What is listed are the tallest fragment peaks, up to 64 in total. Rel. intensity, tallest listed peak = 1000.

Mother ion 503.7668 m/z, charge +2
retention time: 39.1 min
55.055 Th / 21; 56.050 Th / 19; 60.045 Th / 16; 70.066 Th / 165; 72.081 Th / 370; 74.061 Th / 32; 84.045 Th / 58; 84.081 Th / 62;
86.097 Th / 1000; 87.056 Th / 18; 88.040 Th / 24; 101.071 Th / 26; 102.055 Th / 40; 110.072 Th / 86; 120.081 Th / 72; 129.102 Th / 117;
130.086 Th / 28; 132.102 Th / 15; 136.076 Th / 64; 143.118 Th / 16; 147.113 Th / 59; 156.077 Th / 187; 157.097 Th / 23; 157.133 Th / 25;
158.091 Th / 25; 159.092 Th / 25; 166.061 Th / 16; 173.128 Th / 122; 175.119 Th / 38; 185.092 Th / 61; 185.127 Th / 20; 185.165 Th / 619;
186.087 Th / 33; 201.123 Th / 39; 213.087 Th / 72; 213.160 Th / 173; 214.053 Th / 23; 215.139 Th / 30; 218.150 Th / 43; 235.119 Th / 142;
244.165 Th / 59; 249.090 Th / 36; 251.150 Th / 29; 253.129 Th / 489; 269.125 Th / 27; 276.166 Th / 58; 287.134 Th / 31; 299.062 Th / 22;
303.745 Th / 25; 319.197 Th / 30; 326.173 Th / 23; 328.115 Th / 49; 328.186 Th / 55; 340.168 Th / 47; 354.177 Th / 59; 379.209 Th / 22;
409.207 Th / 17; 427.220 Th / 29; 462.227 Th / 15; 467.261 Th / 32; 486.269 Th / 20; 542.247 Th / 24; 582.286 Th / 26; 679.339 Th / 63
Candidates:
- LVDPDITPH: 0.90
Modifications: none | Monoisotopic mass: 1005.5131 Da | Error: +5.9 ppm | Protein's organism: Fructobacillus tropaeoli | Precursor neutral mass: 1005.519 Da | Termini: one end was not made by the enzyme | Stretches of unproven order: L1-V2
Fragment assignments: 156.077 y1 | 253.129 y2 | 354.177 y3 | 467.261 y4 | 582.286 y5 | 679.339 y6 | 213.160 b2 | 328.186 b3 | 235.119 y2-H2O | 185.165 a2 | 185.092 int. DP-CO | 213.087 int. DP | 215.139 int. IT | 326.173 int. PDI | 328.115 int. DPD | 427.220 int. PDIT | 70.066 P immonium | 72.081 V immonium | 74.061 T immonium | 86.097 L/I immonium | 88.040 D immonium | 110.072 H immonium

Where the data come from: In terms of species, the sample is from Fructobacillus tropaeoli. Recorded for this sample: strain: CRL 2034; material: cell-free extract; medium: MRSf; time: 24 h growth; extract: size-exclusion chromatography selenium peak fraction, trypsin digest. Proteins were digested with trypsin. Note that the data were acquired on Q Exactive HF with HCD fragmentation.